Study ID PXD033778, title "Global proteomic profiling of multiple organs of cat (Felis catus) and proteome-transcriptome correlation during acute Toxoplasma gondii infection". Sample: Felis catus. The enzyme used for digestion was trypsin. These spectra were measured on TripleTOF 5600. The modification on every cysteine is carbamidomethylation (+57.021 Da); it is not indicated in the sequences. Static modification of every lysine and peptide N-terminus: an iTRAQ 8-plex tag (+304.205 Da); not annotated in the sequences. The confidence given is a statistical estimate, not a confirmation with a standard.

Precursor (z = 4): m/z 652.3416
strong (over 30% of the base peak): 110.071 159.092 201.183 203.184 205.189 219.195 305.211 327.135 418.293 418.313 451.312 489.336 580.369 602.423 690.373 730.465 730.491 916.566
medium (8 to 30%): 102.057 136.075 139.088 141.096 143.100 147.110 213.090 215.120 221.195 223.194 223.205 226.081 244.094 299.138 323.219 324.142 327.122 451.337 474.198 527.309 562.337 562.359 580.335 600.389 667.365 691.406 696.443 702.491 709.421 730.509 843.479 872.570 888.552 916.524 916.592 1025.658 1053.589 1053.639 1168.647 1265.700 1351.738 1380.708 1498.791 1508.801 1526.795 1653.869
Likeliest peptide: LALQWHPDNFQNEEEK (prob. 0.99)
Chemical formula: C103[13C]14H176N30[15N]2O35
Theoretical neutral mass: 2605.3386 Da
Mass error: -0.5 ppm
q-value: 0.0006
Source protein: DnaJ homolog subfamily C member 3 (DNAJC3, A0ABI7Y6E4)
Location: 417-432
Measured neutral mass: 2605.337 Da
Labelled peaks:
m/z 102.057: imm E
m/z 110.071: imm H
m/z 159.092: imm W
m/z 305.211: whole tag
m/z 418.293: b1
m/z 451.312: y1
m/z 474.198: internal-PDNF
m/z 489.336: b2
m/z 527.309: b6++
m/z 562.359: y2-H2O
m/z 580.369: y2
m/z 602.423: b3
m/z 690.373: b9++
m/z 691.406: y3-H2O
m/z 730.465: b4
m/z 916.566: b5
m/z 1265.700: b8
m/z 1508.801: b10-H2O
m/z 1526.795: b10